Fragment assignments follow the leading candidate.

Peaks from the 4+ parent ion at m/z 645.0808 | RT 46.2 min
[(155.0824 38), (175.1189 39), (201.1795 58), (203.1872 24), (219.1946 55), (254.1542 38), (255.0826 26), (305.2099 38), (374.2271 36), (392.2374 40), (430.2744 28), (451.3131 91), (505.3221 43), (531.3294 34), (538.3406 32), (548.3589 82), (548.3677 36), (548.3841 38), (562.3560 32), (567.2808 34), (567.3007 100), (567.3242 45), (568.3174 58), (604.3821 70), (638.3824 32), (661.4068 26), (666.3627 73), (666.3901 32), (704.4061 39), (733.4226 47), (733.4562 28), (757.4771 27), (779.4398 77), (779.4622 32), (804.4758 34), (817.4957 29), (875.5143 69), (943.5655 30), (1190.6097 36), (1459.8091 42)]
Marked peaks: 604.3821 (b3), 875.5143 (b6), 505.3221 (b2), 392.2374 (b1), 175.1189 (y1), 305.2099 (whole tag), 1190.6097 (y11), 531.3294 (y5), 804.4758 (b5), 943.5655 (y9), 733.4562 (b4), 430.2744 (y4), 757.4771 (y7)
Sequence: [+304.2054]-SLVEAAC[+57.0215]PGVVSC[+57.0215]ADILTLAAR, 99%
PTMs: an iTRAQ 8-plex tag on the N-terminus, carbamidomethylation on C7 and carbamidomethylation on C13; Elemental formula: C103[13C]7H189N30[15N]O35S2; Calculated monoisotopic mass: 2576.3609 Da; Share of listed intensity explained: 29%; Precursor neutral mass: 2576.294 Da

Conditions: Source species: Arachis hypogaea. Recorded for this sample: run type: fraction series; material: shell; extract: high-pH reversed-phase peptide fraction; itraq channels: mixed treatment conditions. The protein sample was treated with trypsin for digestion. Source instrument: TripleTOF 5600.